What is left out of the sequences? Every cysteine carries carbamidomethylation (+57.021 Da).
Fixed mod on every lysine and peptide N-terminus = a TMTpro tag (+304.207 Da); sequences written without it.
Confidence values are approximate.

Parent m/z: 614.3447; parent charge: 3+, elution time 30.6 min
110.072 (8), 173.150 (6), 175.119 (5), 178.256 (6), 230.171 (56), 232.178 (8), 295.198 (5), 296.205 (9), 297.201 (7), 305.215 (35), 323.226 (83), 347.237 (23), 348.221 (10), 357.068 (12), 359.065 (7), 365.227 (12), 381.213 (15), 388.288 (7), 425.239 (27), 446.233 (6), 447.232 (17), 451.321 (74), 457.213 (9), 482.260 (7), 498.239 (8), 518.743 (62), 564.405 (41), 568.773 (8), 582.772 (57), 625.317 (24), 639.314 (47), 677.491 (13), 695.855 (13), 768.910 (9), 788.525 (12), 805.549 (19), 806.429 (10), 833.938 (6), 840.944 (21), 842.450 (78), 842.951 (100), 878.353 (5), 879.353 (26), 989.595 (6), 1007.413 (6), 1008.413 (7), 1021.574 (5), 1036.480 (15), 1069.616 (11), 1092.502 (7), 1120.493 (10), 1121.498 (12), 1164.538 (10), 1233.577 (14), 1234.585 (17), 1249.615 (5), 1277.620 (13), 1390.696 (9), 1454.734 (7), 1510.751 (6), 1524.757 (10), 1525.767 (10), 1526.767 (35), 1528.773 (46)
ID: M(ox)DPVDGTQLLK
Reliability: 0.85
Modified residues: oxidation on M1 | Error: -7.5 ppm | Intensity explained: 19% | Cleavages seen: 4 of 10 | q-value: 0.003 | Protein: Metabotropic glutamate receptor 4 (Grm4, Q68EF4) | Protein positions: 438-448 | Order not fixed by the main ion series: M1-T7
Marked peaks:
* 305.215 = cleaved tag
* 451.321 = y1
* 564.405 = y2
* 677.491 = y3
* 788.525 = y4-17
* 805.549 = y4
* 1036.480 = b7
* 1164.538 = b8
* 1277.620 = b9
* 1390.696 = b10

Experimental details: The sample comes from Mus musculus. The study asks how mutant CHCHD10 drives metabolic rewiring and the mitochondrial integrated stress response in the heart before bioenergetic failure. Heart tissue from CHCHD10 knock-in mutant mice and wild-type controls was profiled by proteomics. Digestion enzyme: trypsin. Fragmentation was carried out by HCD, with Orbitrap Fusion Lumos as the instrument.